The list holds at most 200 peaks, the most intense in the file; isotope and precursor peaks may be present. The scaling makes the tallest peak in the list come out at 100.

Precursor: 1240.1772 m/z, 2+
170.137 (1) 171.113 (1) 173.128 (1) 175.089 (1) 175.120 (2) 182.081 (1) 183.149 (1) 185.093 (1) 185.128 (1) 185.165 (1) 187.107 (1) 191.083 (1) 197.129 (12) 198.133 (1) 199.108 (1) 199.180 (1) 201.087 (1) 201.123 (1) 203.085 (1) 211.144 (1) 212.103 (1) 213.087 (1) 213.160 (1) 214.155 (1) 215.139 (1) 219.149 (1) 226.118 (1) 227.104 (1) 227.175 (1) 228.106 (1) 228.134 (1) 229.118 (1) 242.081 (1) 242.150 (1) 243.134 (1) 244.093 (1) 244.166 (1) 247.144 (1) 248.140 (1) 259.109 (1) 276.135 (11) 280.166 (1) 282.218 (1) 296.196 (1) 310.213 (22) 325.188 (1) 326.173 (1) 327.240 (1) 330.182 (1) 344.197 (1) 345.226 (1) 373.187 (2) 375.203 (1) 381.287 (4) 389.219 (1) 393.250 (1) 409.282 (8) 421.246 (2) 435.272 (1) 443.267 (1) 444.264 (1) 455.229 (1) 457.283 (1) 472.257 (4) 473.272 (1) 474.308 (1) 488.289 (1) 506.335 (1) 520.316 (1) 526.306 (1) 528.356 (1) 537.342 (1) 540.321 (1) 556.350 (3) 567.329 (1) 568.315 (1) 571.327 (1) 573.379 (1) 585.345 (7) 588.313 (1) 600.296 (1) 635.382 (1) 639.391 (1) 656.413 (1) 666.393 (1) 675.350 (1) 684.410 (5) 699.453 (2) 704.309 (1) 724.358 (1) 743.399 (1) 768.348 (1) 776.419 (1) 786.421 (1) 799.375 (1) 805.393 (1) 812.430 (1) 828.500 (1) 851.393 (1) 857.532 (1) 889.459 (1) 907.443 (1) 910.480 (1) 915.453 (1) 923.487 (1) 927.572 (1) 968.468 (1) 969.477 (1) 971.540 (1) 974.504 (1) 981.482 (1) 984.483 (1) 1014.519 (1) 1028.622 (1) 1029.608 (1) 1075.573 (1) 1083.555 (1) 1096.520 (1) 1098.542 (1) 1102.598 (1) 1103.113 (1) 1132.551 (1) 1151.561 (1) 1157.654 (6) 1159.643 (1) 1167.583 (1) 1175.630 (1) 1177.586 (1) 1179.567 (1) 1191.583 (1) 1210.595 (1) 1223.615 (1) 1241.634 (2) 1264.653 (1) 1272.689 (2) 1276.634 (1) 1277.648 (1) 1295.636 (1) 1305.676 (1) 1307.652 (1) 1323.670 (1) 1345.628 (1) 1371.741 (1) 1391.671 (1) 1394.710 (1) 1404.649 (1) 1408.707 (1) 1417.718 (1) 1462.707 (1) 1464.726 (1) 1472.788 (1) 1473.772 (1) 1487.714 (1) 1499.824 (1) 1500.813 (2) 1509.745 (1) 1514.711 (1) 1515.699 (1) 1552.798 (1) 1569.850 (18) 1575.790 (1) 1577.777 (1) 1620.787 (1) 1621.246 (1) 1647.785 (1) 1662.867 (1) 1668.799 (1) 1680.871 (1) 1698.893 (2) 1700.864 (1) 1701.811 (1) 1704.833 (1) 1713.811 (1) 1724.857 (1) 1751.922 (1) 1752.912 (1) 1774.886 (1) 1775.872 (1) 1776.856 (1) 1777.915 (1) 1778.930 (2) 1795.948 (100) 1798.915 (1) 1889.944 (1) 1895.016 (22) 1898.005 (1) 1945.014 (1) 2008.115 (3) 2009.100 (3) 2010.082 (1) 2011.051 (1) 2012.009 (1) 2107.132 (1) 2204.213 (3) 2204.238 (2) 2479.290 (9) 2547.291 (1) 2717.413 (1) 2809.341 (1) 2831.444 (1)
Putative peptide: FQPVIVPEPTVDETVEILQGLR (secure, 99%)
Mods: none
Theoretical neutral mass: 2478.3370 Da
Matched intensity: 73%
Protein: ATP-dependent Clp protease ATP-binding subunit ClpC (clpC1, A0ABY3YVF4)
Taxon: Streptomyces rimosus
Neutral mass: 2478.340 Da
Stretches of unproven order: F1-Q2, I17-Q19, G20-L21
Fragment assignments:
ion	m/z
int GL	171.113
int TV-CO	173.128
y1	175.120
int VI-CO	185.165
int PV	197.129
int PV isotope	198.133
int PT	199.108
int IL-CO	199.180
int TV	201.123
int VI	213.160
int LQ-CO	214.155
int EI-CO	215.139
int QP	226.118
int PE	227.104
int IL	227.175
int PE isotope	228.106
int VE	229.118
int LQ	242.150
int EI	243.134
a2	248.140
b2-NH3	259.109
b2	276.135
int PVI	310.213
int QPV	325.188
int VPE	326.173
y3	345.226
b3	373.187
int PVIV	409.282
a4	444.264
b4-NH3	455.229
b4	472.257
int PVIVP	506.335
b5-H2O	567.329
b5-NH3	568.315
b5	585.345
int PVIVPE	635.382
a6	656.413
b6-H2O	666.393
b6	684.410
y6	699.453
y14-H2O++	776.419
y7	828.500
y8	927.572
y9	1028.622
y10	1157.654
y11	1272.689
b12-NH3	1305.676
y12	1371.741
y13	1472.788
b14	1552.798
y14	1569.850
y15-H2O	1680.871
y15	1698.893
y16-NH3	1778.930
y16	1795.948
y17	1895.016
y18	2008.115
y20	2204.213

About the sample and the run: The material is from Streptomyces rimosus subsp. rimosus. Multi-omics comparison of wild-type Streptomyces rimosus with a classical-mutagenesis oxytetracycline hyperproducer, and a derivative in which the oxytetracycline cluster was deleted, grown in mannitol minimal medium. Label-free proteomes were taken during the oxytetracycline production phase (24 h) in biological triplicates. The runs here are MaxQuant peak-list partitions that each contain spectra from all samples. Conditions of this sample: material: cells. The digestion used trypsin. Data were collected on Q Exactive HF. Multiply charged fragments may be listed at their singly charged m/z, since the data were charge-deconvoluted.